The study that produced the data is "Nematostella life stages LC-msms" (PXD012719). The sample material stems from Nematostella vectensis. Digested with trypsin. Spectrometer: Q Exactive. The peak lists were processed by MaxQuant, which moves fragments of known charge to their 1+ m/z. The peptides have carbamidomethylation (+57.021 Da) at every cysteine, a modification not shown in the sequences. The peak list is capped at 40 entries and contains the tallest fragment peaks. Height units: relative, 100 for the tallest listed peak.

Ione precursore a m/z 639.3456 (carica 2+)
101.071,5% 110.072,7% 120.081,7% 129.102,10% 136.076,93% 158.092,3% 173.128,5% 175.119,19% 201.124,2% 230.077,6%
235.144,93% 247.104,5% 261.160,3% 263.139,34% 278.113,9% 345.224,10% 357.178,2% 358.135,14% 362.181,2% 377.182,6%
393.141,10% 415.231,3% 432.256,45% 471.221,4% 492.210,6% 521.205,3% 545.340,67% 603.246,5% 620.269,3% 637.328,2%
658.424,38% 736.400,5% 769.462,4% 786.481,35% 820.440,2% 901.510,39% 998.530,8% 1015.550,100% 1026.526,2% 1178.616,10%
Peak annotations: 175.119 is y1 +R; 345.224 is y3 +GL; 432.256 is y4 +S; 545.340 is y5 +I; 658.424 is y6 +I; 786.481 is y7 +Q; 901.510 is y8 +D; 1015.550 is y9 +N; 1178.616 is y10 +Y; 263.139 is b2 +VY; 377.182 is b3 +N; 492.210 is b4 +D; 620.269 is b5 +Q; 158.092 is y1-NH3; 415.231 is y4-NH3; 769.462 is y7-NH3; 998.530 is y9-NH3; 603.246 is b5-NH3; 235.144 is a2; 173.128 is int(IS-CO); 201.124 is int(IS); 230.077 is int(ND); 278.113 is int(YN); 357.178 is int(DQI); 358.135 is int(NDQ); 393.141 is int(YND); 471.221 is int(NDQI); 101.071 is imm(Q); 136.076 is imm(Y)
Likeliest peptide: VYNDQIISGLR
Confidence in the match: 99%
Theoretical neutral mass: 1276.6776 Da
Precursor mass error: -0.7 ppm
Matched intensity: 93%
Bonds covered: 9 of 10
From protein: Rho GDP-dissociation inhibitor 3 (NEMVEDRAFT_v1g170702, A7SHH6)
Residues: 118-128
Species: Nematostella vectensis